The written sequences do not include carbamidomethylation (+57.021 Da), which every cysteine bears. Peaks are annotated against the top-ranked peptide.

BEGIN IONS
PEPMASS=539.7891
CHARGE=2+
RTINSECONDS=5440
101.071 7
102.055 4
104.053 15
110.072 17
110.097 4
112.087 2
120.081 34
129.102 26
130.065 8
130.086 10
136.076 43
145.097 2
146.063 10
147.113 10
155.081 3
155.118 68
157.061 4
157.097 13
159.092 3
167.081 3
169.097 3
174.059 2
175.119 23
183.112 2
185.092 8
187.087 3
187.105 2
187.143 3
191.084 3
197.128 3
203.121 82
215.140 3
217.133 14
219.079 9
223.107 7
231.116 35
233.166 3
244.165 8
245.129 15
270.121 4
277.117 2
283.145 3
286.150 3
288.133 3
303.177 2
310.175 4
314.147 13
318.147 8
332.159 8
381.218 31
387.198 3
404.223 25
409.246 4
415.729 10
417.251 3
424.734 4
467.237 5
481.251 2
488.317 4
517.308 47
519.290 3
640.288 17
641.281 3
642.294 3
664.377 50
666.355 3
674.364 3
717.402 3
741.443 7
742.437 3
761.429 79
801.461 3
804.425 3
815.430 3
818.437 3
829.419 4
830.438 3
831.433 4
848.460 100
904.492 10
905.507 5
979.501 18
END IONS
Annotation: 175.119 y1, 303.177 y2, 404.223 y3, 517.308 y4, 664.377 y5, 761.429 y6, 381.218 y6^2+, 848.460 y7, 424.734 y7^2+, 231.116 b2, 318.147 b3, 286.150 y2-NH3, 387.198 y3-NH3, 831.433 y7-NH3, 415.729 y7-H2O^2+, 203.121 a2, 157.097 internal-SP-CO, 167.081 internal-SP-H2O, 169.097 internal-VS-H2O, 185.092 internal-SP, 187.105 internal-VS, 187.143 internal-LT-CO, 197.128 internal-LT-H2O, 215.140 internal-LT, 217.133 internal-PF-CO, 245.129 internal-PF, 314.147 internal-SPF-H2O, 332.159 internal-SPF, 101.071 Q immonium, 104.053 M immonium, 112.087 R-NH3 immonium, 120.081 F immonium
Top candidate: MVSPFLTQR
Est. probability: 0.98
Modifications: none | Elemental formula: C48H79N13O13S | Share of listed intensity explained: 63% | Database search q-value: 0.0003

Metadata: The sample was digested using trypsin. Instrument: Q Exactive.